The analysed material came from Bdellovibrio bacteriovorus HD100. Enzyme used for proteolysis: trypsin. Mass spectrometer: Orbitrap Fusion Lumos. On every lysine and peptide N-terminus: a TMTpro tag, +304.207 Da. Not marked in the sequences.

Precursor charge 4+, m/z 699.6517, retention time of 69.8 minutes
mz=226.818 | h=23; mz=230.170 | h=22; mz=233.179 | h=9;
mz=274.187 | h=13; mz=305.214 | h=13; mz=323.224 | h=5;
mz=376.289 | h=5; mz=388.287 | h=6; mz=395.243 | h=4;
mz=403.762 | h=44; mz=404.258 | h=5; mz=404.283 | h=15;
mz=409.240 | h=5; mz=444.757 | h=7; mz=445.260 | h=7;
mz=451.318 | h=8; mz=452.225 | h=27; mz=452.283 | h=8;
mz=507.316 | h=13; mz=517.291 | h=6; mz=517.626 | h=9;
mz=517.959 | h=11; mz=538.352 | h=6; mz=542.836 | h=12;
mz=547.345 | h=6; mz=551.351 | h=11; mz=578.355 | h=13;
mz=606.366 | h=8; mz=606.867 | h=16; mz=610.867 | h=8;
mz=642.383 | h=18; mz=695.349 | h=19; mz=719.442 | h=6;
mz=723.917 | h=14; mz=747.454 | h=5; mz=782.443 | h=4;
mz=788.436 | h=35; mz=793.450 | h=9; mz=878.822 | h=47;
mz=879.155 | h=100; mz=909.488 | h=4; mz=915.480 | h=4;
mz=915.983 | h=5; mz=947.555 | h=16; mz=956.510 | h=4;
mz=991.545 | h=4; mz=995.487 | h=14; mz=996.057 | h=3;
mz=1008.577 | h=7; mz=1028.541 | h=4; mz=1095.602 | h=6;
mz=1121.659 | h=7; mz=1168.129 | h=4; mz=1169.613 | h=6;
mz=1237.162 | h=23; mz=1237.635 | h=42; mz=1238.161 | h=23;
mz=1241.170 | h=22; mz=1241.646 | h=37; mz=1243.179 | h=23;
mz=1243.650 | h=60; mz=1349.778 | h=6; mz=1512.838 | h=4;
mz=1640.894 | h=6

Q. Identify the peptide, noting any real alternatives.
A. FKEAAGAYEVLSDAQKR
Probability: 0.99

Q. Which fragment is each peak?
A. 403.762 = y4^2, 1008.577 = y6, 1121.659 = y7, 610.867 = y8^2, 1349.778 = y9, 1512.838 = y10, 1640.894 = y12, 956.510 = y15^2, 452.283 = b1, 507.316 = b3^2, 542.836 = b4^2, 578.355 = b5^2, 606.867 = b6^2, 642.383 = b7^2, 723.917 = b8^2, 788.436 = b9^2, 991.545 = y6-NH3, 305.214 = intact tag

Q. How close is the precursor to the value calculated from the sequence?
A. Theory gives m/z 699.6523; the error is then -0.8 ppm.